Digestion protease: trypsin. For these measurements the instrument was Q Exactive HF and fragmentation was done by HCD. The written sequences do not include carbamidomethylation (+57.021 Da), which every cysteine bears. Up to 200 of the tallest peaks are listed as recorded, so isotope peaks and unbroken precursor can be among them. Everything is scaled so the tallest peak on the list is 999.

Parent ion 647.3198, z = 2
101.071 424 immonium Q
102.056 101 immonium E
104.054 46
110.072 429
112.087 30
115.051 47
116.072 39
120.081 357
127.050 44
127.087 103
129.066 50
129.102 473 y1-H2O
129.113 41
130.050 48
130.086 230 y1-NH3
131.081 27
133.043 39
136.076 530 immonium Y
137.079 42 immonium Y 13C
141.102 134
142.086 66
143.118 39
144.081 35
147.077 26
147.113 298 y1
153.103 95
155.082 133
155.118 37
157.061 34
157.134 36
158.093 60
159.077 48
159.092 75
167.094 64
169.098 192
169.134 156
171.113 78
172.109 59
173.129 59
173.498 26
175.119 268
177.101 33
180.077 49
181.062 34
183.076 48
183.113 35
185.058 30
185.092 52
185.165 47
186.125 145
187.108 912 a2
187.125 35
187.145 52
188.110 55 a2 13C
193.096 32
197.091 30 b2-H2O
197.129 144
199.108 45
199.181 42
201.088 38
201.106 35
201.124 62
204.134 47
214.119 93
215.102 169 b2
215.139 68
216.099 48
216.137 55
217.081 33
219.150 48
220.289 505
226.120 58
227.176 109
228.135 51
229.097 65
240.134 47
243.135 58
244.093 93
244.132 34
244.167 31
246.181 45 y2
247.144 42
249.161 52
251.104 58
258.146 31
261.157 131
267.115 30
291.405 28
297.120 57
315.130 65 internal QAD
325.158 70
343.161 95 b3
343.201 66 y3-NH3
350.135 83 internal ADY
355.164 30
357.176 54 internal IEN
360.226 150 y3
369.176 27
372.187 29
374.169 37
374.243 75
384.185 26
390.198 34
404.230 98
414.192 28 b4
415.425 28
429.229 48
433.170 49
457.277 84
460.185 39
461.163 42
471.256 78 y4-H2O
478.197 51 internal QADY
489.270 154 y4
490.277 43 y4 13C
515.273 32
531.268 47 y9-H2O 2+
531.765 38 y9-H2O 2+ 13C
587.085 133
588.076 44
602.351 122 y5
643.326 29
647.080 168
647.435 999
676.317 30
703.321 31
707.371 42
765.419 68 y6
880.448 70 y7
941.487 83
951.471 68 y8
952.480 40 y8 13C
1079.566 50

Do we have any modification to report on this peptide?
No.

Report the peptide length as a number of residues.
The peptide has 11 residues.

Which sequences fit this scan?
DVQADYIENVK
Conf.: 99%
Other contenders: nothing close

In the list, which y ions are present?
y1, y2, y3, y4, y5, y6, y7 and y8.

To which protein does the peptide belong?
Uncharacterized protein (PF3D7_0726400, C0H4P4), residues 4387 to 4397.

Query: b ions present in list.
b2, b3 and b4.